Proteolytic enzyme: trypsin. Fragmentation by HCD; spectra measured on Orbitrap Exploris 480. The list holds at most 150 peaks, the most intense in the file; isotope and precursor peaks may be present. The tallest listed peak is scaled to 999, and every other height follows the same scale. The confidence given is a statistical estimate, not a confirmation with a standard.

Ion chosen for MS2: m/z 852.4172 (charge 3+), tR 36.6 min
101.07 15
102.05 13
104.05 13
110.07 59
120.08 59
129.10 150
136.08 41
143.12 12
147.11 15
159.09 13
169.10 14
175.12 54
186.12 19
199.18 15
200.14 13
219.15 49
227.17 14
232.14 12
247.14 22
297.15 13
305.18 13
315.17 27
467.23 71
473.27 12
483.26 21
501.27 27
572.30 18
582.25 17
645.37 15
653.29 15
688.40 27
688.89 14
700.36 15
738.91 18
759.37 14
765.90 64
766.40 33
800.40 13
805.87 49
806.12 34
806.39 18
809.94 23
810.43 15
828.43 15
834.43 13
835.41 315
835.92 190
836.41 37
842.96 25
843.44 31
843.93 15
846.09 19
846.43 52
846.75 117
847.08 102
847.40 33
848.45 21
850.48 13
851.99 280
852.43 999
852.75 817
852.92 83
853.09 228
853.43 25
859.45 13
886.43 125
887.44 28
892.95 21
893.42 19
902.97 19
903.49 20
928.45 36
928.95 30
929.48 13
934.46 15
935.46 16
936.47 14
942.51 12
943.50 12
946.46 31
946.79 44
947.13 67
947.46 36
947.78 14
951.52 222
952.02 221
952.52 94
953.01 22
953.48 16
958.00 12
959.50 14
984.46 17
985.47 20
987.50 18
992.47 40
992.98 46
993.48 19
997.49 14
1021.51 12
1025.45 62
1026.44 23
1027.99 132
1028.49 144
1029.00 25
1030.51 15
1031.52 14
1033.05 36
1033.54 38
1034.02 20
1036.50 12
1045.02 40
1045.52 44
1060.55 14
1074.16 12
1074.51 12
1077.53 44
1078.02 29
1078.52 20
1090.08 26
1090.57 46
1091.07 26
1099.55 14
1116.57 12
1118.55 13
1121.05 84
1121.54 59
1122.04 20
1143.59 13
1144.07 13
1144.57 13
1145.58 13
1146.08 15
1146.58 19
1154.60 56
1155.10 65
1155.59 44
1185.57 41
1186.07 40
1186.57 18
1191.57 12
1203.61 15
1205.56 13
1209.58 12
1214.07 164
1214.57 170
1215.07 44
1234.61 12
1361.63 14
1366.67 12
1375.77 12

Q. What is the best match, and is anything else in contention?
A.
1) KGESVAQADFRILDNSIEDYER 99%

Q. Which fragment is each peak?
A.
y13^2	835.41
y13^2 isotope	835.92
y21^2 isotope	1214.57
y21^2	1214.07
y17^2 isotope	1028.49
y17^2	1027.99
b9	886.43
parent-NH3^3	846.75
parent-NH3^3 isotope	847.08
y19^2	1121.05
y3	467.23
b14^2	765.90
y8	1025.45
y19^2 isotope	1121.54
imm. F	120.08
y1	175.12
y16^2 isotope	992.98
y21^2 2nd isotope	1215.07
y18^2	1077.53
y20^2	1185.57
imm. Y	136.08
b19^2	1045.02
y20^2 isotope	1186.07
y16^2	992.47
y15^2	928.45
b14^2 isotope	766.40
y15^2 isotope	928.95
y18^2 isotope	1078.02
b9 isotope	887.44
b5	501.27
b3	315.17
y17^2 2nd isotope	1029.00
y8 isotope	1026.44
b5-H2O	483.26
y19^2 2nd isotope	1122.04
y18^2 2nd isotope	1078.52
y16^2 2nd isotope	993.48
b2	186.12
b18^2	987.50
b6	572.30
y20^2 2nd isotope	1186.57
y4	582.25
b7	700.36
imm. Q	101.07
internal IL-CO	199.18
internal IL	227.17
b2-NH3	169.10
y21-NH3^2	1205.56
b3-H2O	297.15
imm. E	102.05
b19-NH3^2	1036.50
y11	1366.67
a5	473.27

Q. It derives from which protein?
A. HlyD family efflux transporter periplasmic adaptor subunit (Amuc_0694, B2UPZ6), residues 64 to 85.

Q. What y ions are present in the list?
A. y1, y3, y4, y8, y11, y13, y15, y16, y17, y18, y19, y20 and y21.